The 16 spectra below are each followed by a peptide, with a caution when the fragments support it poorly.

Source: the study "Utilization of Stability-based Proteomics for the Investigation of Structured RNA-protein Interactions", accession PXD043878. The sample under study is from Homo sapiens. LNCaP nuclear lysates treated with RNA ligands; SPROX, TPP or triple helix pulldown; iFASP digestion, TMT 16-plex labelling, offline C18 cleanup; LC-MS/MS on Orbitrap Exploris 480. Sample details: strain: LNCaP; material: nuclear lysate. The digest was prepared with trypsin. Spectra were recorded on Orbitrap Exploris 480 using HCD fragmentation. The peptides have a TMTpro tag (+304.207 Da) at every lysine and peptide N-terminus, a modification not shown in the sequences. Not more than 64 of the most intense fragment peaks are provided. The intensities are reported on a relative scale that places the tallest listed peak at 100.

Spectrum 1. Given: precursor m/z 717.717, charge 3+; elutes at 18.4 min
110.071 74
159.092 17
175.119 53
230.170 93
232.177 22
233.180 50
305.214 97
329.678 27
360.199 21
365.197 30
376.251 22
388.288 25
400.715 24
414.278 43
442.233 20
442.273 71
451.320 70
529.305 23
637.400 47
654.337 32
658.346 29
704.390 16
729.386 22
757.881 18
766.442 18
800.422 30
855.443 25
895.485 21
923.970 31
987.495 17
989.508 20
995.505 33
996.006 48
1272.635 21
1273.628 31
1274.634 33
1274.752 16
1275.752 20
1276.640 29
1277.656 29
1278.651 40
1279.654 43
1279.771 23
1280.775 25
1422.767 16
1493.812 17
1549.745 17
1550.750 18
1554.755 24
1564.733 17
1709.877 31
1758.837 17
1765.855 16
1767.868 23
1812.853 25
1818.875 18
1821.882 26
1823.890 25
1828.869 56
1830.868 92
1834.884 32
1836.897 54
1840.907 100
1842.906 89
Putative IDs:
1. HSEAATAQREEWK 99%
Modifications: only the fixed ones | Protein: Heterogeneous nuclear ribonucleoprotein D0 (HNRNPD, Q14103) | Species: Homo sapiens
Labelled peaks: 305.21 intact tag; 110.07 immonium H; 442.27 b1; 451.32 y1; 637.40 y2; 414.28 a1; 1709.88 y12; 365.20 b4++; 800.42 b5; 658.35 b3; 329.68 b3++; 855.44 y12++; 400.72 b5++; 529.31 b2; 729.39 b4; 895.49 y4; 442.23 b6-H2O++; 766.44 y3; 757.88 b11++; 1493.81 y10; 159.09 immonium W; 1422.77 y9

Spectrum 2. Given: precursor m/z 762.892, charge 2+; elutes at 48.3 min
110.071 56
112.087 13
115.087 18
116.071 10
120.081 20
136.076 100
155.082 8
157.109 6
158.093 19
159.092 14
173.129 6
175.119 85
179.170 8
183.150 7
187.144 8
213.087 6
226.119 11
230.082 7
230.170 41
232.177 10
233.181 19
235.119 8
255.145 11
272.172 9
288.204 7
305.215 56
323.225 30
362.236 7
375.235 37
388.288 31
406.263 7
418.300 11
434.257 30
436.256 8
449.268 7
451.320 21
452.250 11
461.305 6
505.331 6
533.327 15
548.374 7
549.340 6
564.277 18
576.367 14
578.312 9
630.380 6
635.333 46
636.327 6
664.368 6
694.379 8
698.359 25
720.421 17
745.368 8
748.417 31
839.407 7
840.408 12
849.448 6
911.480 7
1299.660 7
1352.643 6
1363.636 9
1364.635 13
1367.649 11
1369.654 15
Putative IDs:
1. EMVANWDSLR 98%
Modifications: only the fixed ones | Protein: Leucine--tRNA ligase, cytoplasmic (LARS1, Q9P2J5) | Species: Homo sapiens
Labelled peaks: 175.12 y1; 305.22 intact tag; 375.24 y3; 434.26 b1; 158.09 y1-NH3; 159.09 immonium W; 112.09 immonium R-NH3; 406.26 a1; 288.20 y2; 849.45 b5; 664.37 b3; 157.11 y1-H2O

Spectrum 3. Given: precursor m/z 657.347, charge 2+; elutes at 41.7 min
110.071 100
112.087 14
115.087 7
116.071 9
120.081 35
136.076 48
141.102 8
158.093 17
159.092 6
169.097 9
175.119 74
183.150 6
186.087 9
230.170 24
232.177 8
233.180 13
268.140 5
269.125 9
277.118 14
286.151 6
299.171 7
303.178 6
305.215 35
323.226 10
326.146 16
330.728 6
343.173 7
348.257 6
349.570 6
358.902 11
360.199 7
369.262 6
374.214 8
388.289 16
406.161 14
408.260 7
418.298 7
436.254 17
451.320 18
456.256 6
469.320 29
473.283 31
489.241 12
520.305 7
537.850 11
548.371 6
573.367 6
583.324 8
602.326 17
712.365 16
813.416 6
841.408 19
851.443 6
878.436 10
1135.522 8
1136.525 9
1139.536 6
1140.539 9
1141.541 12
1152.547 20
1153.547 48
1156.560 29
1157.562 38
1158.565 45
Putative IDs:
1. MFEELGQR 99%
Modifications: only the fixed ones | Protein: Heat shock protein 105 kDa (HSPH1, Q92598) | Species: Homo sapiens
Labelled peaks: 175.12 y1; 120.08 immonium F; 305.22 intact tag; 473.28 y4; 841.41 b4; 436.25 b1; 158.09 y1-NH3; 602.33 y5; 712.37 b3; 112.09 immonium R-NH3; 406.16 internal FEE; 878.44 y7; 583.32 b2; 343.17 y3-NH3; 299.17 internal LGQ; 408.26 a1; 360.20 y3; 286.15 y2-NH3; 303.18 y2; 456.26 y4-NH3; 813.42 a4

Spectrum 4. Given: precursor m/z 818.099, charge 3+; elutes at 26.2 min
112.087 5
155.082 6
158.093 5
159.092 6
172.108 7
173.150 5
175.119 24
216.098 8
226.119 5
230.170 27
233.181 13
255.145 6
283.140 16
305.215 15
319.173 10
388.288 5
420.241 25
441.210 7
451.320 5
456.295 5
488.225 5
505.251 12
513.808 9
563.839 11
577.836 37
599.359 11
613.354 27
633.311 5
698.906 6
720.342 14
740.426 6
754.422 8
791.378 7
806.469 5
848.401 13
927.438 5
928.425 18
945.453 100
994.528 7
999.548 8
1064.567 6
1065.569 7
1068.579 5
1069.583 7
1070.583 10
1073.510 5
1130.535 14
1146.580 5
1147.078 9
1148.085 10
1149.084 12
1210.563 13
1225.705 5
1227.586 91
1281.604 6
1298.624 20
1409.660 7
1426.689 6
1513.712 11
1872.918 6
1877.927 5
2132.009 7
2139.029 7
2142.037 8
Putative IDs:
1. DSKSQAPGQPGASQWGSR 99%
Modifications: only the fixed ones | Protein: DAZ-associated protein 1 (DAZAP1, Q96EP5) | Species: Homo sapiens
Labelled peaks: 945.45 y9; 1227.59 y12; 577.84 b5++; 613.35 b6++; 420.24 b1; 175.12 y1; 1298.62 y13; 928.43 y9-NH3; 283.14 internal PGQ; 305.22 intact tag; 1130.54 y11; 720.34 y6; 848.40 y8; 1210.56 y12-NH3; 505.25 y4; 1513.71 y15; 319.17 y3; 513.81 b4++; 754.42 b9++; 216.10 internal SQ; 441.21 internal PGASQ; 791.38 y7; 1409.66 y14-NH3; 155.08 internal PG; 1281.60 y13-NH3; 1426.69 y14; 159.09 immonium W; 633.31 y5; 488.23 y4-NH3; 927.44 y9-H2O; 112.09 immonium R-NH3; 226.12 internal QP; 158.09 y1-NH3; 1225.71 b6; 1073.51 y10

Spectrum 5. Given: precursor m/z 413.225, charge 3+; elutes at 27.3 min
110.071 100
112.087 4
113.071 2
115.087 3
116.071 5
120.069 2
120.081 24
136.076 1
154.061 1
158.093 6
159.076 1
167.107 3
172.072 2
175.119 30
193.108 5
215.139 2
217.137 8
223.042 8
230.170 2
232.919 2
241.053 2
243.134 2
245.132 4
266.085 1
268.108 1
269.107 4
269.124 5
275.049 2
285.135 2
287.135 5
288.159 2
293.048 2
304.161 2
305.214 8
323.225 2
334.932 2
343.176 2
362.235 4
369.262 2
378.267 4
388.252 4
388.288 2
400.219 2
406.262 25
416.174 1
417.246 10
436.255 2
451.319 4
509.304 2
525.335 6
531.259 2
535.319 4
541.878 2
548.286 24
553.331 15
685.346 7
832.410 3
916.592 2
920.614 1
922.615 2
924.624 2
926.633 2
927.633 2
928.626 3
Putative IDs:
1. TFHMLER 99%
Modifications: only the fixed ones | Protein: Acidic fibroblast growth factor intracellular-binding protein (FIBP, O43427) | Species: Homo sapiens
Labelled peaks: 110.07 immonium H; 175.12 y1; 406.26 b1; 548.29 y4; 120.08 immonium F; 553.33 b2; 417.25 y3; 305.21 intact tag; 217.14 internal ML-CO; 685.35 y5; 525.34 a2; 158.09 y1-NH3; 287.14 y2-NH3; 378.27 a1; 112.09 immonium R-NH3; 269.11 internal HM; 245.13 internal ML; 535.32 b2-H2O; 832.41 y6; 304.16 y2; 285.14 internal FH; 343.18 y5++; 400.22 y3-NH3; 215.14 internal LE-CO; 243.13 internal LE; 531.26 y4-NH3; 416.17 internal FHM

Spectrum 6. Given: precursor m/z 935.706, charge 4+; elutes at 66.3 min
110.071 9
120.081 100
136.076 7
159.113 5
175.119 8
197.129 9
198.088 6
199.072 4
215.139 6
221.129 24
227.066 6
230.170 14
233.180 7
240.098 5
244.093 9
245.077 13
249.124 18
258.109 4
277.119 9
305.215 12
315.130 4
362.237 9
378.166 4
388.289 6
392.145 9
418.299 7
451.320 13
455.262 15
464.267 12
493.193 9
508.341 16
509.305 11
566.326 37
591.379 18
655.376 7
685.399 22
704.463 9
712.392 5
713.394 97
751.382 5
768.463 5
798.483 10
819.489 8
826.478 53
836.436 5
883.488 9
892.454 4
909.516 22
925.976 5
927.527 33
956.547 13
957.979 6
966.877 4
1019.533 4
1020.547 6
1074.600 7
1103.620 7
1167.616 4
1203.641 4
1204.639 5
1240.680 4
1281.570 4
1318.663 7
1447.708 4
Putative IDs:
1. GFGFITFEDEQSVDQAVNM(ox)HFHDIM(ox)GK 99%
Modifications: oxidation on M19 and oxidation on M25 | Protein: DAZ-associated protein 1 (DAZAP1, Q96EP5) | Species: Homo sapiens
Labelled peaks: 120.08 immonium F; 713.39 b4; 826.48 b5; 566.33 b3; 927.53 b6; 221.13 internal TF-CO; 909.52 b6-H2O; 685.40 a4; 249.12 internal TF; 591.38 y3-CH4SO; 508.34 y2; 956.55 y6-CH4SO; 245.08 internal ED; 451.32 y1; 305.22 intact tag; 509.31 b2; 798.48 a5; 704.46 y4-CH4SO; 197.13 internal IT-H2O; 392.15 internal FED; 110.07 immonium H; 362.24 b1; 244.09 internal DQ; 277.12 internal FE; 883.49 y5; 493.19 internal TFED; 819.49 y5-CH4SO; 1074.60 b7; 655.38 y3; 1103.62 y7-CH4SO; 1318.66 b9; 227.07 internal ED-H2O; 1020.55 y6; 215.14 internal IT; 768.46 y4; 240.10 internal EQ-H2O; 1204.64 b8 isotope; 378.17 internal TFE; 1203.64 b8; 1167.62 y7; 1447.71 b10; 315.13 internal DQA; 258.11 internal EQ; 1240.68 y8-CH4SO

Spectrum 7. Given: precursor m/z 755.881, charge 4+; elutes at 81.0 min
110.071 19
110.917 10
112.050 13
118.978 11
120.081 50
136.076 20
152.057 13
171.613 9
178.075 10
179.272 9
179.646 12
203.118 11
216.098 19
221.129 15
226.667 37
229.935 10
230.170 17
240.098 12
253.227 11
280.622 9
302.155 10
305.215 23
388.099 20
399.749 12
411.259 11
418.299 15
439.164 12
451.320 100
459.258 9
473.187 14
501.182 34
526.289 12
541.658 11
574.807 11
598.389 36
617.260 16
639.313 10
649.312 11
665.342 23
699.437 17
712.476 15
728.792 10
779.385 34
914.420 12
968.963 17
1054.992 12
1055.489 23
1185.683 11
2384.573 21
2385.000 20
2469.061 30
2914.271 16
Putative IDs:
1. GSTDNLMDDIERAVDDGVNTFK 90%
Modifications: only the fixed ones | Protein: T-complex protein 1 subunit theta (CCT8, P50990) | Species: Homo sapiens
Labelled peaks: 451.32 y1; 120.08 immonium F; 598.39 y2; 779.39 b5; 1055.49 b17++ isotope; 305.22 intact tag; 665.34 b4; 699.44 y3; 968.96 b15++; 473.19 internal DDIE; 1054.99 b17++

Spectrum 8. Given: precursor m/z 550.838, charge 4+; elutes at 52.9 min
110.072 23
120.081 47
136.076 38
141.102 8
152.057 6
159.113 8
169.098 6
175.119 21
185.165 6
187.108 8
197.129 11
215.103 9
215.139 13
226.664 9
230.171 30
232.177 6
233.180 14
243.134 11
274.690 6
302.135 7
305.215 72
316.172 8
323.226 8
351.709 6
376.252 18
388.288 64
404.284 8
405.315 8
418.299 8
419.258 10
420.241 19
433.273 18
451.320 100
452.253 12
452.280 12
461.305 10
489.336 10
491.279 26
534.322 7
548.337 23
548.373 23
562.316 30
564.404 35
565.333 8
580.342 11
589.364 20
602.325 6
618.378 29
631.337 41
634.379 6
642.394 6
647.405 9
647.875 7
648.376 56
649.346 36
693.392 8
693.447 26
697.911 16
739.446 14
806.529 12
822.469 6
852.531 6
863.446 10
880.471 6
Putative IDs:
1. DAASVDKVLELK 99%
Modifications: only the fixed ones | Protein: Heterogeneous nuclear ribonucleoprotein D-like (HNRNPDL, O14979) | Species: Homo sapiens
Labelled peaks: 451.32 y1; 305.22 intact tag; 648.38 b7++; 631.34 b4-H2O; 649.35 b4; 564.40 y2; 562.32 b3; 693.45 y3; 491.28 b2; 420.24 b1; 697.91 b8++; 806.53 y4; 863.45 b6; 647.41 internal VDK; 302.14 internal SVD; 534.32 a3

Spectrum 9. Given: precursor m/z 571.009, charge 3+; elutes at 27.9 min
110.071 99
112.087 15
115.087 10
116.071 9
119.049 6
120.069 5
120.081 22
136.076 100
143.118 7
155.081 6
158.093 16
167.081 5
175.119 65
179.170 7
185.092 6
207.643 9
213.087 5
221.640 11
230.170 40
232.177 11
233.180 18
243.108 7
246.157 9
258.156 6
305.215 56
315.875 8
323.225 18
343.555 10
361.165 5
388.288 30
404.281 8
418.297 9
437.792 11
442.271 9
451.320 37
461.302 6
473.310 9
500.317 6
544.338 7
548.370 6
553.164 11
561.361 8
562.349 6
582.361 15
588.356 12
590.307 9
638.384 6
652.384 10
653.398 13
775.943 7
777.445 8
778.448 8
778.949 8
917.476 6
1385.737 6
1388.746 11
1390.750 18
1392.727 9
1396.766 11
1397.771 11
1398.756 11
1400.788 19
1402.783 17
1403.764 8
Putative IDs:
1. GKVVEMQGVR 90%
Modifications: only the fixed ones | Protein: Dyslexia-associated protein KIAA0319-like protein (KIAA0319L, Q8IZA0) | Species: Homo sapiens
Labelled peaks: 175.12 y1; 305.22 intact tag; 158.09 y1-NH3; 112.09 immonium R-NH3; 590.31 y5; 561.36 b5++; 917.48 y8

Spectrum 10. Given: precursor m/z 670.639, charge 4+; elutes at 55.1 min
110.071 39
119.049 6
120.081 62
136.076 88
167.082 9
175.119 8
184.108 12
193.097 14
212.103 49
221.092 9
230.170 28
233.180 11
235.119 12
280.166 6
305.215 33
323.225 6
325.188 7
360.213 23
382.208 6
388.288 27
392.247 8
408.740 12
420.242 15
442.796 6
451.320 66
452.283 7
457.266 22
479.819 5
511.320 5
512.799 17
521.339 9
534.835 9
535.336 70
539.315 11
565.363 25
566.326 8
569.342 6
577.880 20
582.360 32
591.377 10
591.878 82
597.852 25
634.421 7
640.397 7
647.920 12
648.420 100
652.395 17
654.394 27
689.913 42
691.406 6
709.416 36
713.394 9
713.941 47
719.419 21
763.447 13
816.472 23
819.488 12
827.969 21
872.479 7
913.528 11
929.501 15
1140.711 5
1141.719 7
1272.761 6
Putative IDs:
1. FKGQILMPNIGYGSNK 99%
Modifications: only the fixed ones | Protein: Large ribosomal subunit protein eL32 (RPL32, P62910) | Species: Homo sapiens
Labelled peaks: 648.42 b6++; 136.08 immonium Y; 591.88 b5++; 535.34 b4++; 451.32 y1; 120.08 immonium F; 212.10 internal PN; 713.94 b7++; 709.42 y4; 305.22 intact tag; 565.36 y2; 652.40 y3; 929.50 y6; 193.10 internal GY-CO; 819.49 b9++; 184.11 internal PN-CO; 221.09 internal GY; 325.19 internal PNI; 452.28 b1; 872.48 y5; 691.41 y4-H2O; 442.80 b2++; 382.21 internal PNIG

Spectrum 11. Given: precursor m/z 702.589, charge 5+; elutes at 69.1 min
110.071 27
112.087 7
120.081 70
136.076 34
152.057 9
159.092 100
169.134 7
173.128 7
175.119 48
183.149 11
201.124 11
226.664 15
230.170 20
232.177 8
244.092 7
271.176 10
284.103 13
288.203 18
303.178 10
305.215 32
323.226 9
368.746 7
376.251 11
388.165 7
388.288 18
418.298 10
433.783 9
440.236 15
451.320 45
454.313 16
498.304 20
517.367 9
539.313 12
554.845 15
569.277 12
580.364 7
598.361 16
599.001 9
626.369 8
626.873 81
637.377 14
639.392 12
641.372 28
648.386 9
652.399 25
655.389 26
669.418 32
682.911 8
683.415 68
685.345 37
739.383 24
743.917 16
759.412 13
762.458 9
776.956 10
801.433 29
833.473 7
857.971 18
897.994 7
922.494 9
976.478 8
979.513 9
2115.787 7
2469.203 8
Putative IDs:
1. EKEISGLWNELDSLKDAVEHQR 99%
Modifications: only the fixed ones | Protein: Kinectin (KTN1, Q86UP2) | Species: Homo sapiens
Labelled peaks: 159.09 immonium W; 626.87 b6++; 683.42 b7++; 175.12 y1; 305.22 intact tag; 801.43 y11++; 110.07 immonium H; 739.38 y6; 498.30 b3++; 857.97 y12++; 743.92 y10++; 598.36 b5++; 440.24 y3; 554.85 b4++; 569.28 y4; 201.12 internal IS; 303.18 y2; 922.49 y13++; 433.78 b2++; 979.51 y14++; 112.09 immonium R-NH3; 897.99 b10++; 833.47 b9++; 173.13 internal IS-CO; 244.09 internal NE

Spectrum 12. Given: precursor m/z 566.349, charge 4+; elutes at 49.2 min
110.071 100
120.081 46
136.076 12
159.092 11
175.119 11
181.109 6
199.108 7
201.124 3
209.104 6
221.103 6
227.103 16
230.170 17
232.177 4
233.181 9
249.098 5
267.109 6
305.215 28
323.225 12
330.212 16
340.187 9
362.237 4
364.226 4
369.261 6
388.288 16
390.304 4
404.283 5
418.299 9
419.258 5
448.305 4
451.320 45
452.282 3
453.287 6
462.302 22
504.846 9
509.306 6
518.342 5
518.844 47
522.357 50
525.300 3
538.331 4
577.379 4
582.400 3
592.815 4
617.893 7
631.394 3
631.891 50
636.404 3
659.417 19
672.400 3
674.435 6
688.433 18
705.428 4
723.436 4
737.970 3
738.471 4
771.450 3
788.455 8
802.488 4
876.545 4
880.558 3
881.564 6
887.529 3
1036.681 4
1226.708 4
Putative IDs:
1. KWLPELVEHAK 99%
Modifications: only the fixed ones | Protein: Methylmalonate-semialdehyde/malonate-semialdehyde dehydrogenase [acylating], mitochondrial (ALDH6A1, Q02252) | Species: Homo sapiens
Labelled peaks: 110.07 immonium H; 522.36 y2; 631.89 b5++; 518.84 b3++; 451.32 y1; 305.22 intact tag; 462.30 b2++; 659.42 y3; 688.43 b6++; 227.10 internal PE; 330.21 y3++; 159.09 immonium W; 340.19 internal LPE; 788.46 y4; 199.11 internal PE-CO; 267.11 internal EH; 209.10 internal HA; 369.26 b1++; 181.11 internal HA-CO; 249.10 internal EH-H2O; 738.47 b7++ isotope; 1226.71 y8; 1036.68 b3; 802.49 b8++; 887.53 y5; 737.97 b7++

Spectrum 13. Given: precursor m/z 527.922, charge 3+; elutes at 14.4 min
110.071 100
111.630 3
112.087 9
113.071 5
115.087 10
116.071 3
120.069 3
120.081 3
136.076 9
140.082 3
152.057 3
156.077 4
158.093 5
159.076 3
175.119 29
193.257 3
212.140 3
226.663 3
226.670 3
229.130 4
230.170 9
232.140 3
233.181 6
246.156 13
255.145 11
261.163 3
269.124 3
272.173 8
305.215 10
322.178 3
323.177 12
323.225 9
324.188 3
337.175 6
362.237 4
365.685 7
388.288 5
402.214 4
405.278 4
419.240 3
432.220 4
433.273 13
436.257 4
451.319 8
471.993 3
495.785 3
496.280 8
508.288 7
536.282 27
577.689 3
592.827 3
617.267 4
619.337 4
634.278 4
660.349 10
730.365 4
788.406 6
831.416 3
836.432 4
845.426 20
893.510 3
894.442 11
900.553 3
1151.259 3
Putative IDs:
1. GACHGQTGM(ox)FPR 99%
Modifications: oxidation on M9 | Protein: Growth factor receptor-bound protein 2 (GRB2, P62993) | Species: Homo sapiens
Labelled peaks: 110.07 immonium H; 175.12 y1; 536.28 b3; 845.43 y8-CH4SO; 433.27 b2; 255.15 y2-NH3; 660.35 y6-CH4SO; 305.22 intact tag; 112.09 immonium R-NH3; 272.17 y2; 365.69 b5++; 508.29 a3; 788.41 y7-CH4SO; 337.18 b4++; 158.09 y1-NH3; 405.28 a2; 402.21 y3-NH3; 730.37 b5; 362.24 b1; 120.08 immonium F; 419.24 y3; 159.08 internal TG

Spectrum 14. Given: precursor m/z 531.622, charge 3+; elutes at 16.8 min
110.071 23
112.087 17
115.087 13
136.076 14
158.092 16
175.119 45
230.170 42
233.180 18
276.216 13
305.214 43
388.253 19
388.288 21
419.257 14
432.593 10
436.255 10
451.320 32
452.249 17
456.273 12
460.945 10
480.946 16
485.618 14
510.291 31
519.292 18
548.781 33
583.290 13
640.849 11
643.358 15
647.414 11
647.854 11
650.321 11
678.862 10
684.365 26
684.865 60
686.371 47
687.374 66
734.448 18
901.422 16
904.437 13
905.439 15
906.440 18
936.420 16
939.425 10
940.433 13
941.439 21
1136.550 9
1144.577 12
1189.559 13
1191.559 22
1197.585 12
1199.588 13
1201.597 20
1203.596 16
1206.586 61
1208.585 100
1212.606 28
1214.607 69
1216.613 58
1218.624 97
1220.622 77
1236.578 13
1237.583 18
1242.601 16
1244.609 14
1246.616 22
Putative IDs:
1. MM(ox)MQSGRK 60%
2. M(ox)MMQSGRK 30%
Labelled peaks, assuming the first: 305.21 intact tag; 451.32 y1; 510.29 p-CH4SO+++; 519.29 b2-CH4SO; 734.45 y4-NH3; 112.09 immonium R-NH3; 583.29 b2; 647.41 y3-NH3; 436.26 b1

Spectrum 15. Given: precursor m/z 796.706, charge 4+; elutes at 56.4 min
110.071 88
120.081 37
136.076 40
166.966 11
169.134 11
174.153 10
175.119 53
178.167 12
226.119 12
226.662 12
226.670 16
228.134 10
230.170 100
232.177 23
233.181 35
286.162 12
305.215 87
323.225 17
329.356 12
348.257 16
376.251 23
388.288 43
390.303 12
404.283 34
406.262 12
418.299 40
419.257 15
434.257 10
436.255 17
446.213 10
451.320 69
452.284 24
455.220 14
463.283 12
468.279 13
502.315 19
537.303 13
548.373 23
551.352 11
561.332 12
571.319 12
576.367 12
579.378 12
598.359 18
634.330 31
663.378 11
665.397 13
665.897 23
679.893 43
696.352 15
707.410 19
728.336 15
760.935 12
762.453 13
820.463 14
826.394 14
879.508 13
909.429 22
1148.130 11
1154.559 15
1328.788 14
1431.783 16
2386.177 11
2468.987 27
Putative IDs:
1. ASLMNDDFEKIKNWQK 90%
Modifications: only the fixed ones | Protein: Protein kinase C and casein kinase substrate in neurons protein 2 (PACSIN2, Q9UNF0) | Species: Homo sapiens
Labelled peaks: 305.22 intact tag; 451.32 y1; 120.08 immonium F; 548.37 a3; 376.25 b1; 707.41 b4; 348.26 a1; 879.51 y4; 576.37 b3; 463.28 b2; 579.38 y2

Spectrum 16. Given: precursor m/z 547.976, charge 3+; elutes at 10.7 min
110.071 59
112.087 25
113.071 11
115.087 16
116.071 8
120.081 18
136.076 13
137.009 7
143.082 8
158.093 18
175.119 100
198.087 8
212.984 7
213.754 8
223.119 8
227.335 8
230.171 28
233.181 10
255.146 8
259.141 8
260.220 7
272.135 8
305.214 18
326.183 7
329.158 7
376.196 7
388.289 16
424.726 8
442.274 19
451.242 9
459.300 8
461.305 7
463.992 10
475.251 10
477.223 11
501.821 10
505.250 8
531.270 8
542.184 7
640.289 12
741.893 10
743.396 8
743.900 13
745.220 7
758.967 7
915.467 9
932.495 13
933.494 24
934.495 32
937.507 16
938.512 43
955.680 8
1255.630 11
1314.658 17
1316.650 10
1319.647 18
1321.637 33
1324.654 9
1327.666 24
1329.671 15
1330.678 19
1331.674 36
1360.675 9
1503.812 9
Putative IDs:
1. HKQYMGNR 95%
Modifications: only the fixed ones | Protein: RNA-binding protein 12 (RBM12, Q9NTZ6) | Species: Homo sapiens
Labelled peaks: 175.12 y1; 110.07 immonium H; 112.09 immonium R-NH3; 442.27 b1; 305.21 intact tag; 158.09 y1-NH3; 136.08 immonium Y; 640.29 y5; 477.22 y4; 501.82 b3++; 272.14 y2-NH3; 329.16 y3-NH3